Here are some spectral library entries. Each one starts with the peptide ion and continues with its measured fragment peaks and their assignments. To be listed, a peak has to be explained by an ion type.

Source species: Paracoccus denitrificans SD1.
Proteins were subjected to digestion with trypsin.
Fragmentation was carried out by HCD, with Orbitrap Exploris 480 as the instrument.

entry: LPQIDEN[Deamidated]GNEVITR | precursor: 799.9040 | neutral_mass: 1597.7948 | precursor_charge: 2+
M/Z  rel. int.  assignment
175.119  13  y1
183.149  25  a2
198.124  11  int PQ-CO
211.144  21  b2
214.154  7  int QI-CO
226.119  63  int PQ
242.149  7  int QI
245.076  2  int DE
276.167  17  y2
311.207  3  a3
321.192  8  b3-H2O
339.203  55  b3
357.178  2  int QID
389.252  15  y3
424.292  10  a4
452.288  14  b4
454.228  13  int PQID
488.319  11  y4
567.318  7  b5
617.362  10  y5
685.831  17  y12-H2O^2
694.833  4  y12^2
698.299  5  int PQIDEN[Deamidated]
731.404  2  y6
734.849  20  y13-NH3^2
743.362  100  y13^2
788.426  36  y7
790.899  5  parent-H2O^2
791.392  6  parent-NH3^2
811.383  6  b7
903.454  27  y8
1032.494  23  y9
1111.490  2  b10
1147.524  84  y10
1260.611  72  y11
1370.653  5  y12-H2O
1371.636  12  y12-NH3
1388.668  31  y12
1485.705  2  y13
1486.704  2  y13 isotope
$$$$
Estimated confidence: secure

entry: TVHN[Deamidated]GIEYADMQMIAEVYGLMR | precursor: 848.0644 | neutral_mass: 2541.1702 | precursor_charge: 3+
M/Z  rel. int.  assignment
175.119  58  y1
185.128  10  int IA
187.071  15  int AD
201.123  9  b2
243.134  7  int IE
260.106  8  int MQ
338.181  7  b3
476.266  25  y4
551.251  12  b10^2
639.325  40  y5
738.398  36  y6
752.357  8  b7
842.065  100  parent-H2O^3
867.439  40  y7
915.419  9  b8
938.477  89  y8
1051.560  47  y9
1101.484  46  b10
1182.604  26  y10
$$$$
Estimated confidence: probable

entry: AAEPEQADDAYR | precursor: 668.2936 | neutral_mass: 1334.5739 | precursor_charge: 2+
M/Z  rel. int.  assignment
102.056  12  immonium E
115.087  24  a2
143.081  57  b2
175.119  13  y1
199.108  14  int EP-CO
209.092  9  int EP-H2O
227.103  31  int EP
272.124  13  b3
355.161  12  int PEQ
409.221  10  y3
532.735  100  y9^2
639.271  25  y5
710.311  39  y6
838.361  27  y7
967.413  12  y8
1064.458  79  y9
$$$$
Estimated confidence: secure

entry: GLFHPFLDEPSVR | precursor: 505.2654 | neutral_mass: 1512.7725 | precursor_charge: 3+
M/Z  rel. int.  assignment
110.072  74  immonium H
120.081  40  immonium F
143.118  79  a2
158.093  10  y1-NH3
171.113  22  b2
175.119  43  y1
229.640  39  y4^2
343.207  19  y3-H2O
361.221  23  y3
455.240  18  b4
458.272  100  y4
587.316  8  y5
699.357  17  b6
702.342  22  y6
927.466  16  b8
1059.545  10  y9
$$$$
Estimated confidence: secure